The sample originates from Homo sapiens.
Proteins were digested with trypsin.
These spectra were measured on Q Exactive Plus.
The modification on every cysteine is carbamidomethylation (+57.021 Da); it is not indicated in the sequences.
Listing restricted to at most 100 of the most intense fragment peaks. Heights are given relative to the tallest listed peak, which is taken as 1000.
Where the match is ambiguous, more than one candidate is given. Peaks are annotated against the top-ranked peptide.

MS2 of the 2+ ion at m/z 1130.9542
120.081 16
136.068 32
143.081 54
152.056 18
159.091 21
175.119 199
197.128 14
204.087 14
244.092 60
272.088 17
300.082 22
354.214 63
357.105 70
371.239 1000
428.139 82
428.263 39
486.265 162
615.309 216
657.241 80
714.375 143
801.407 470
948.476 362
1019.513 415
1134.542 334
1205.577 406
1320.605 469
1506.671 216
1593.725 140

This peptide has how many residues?
The peptide is 21 residues long.

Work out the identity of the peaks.
imm(F) 120.08 | b2 143.08 | imm(W) 159.09 | y1 175.12 | internal PV 197.13 | internal AGD 244.09 | y3-NH3 354.21 | y3 371.24 | y4 486.27 | y5 615.31 | b8-H3PO4 657.24 | y6 714.38 | y7 801.41 | y8 948.48 | y9 1019.51 | y10 1134.54 | y11 1205.58 | y12 1320.61 | y13 1506.67 | y14 1593.73

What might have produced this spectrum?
{"AAAGDS(+79.97)DSWDADAFSVEDPVR": "95%"}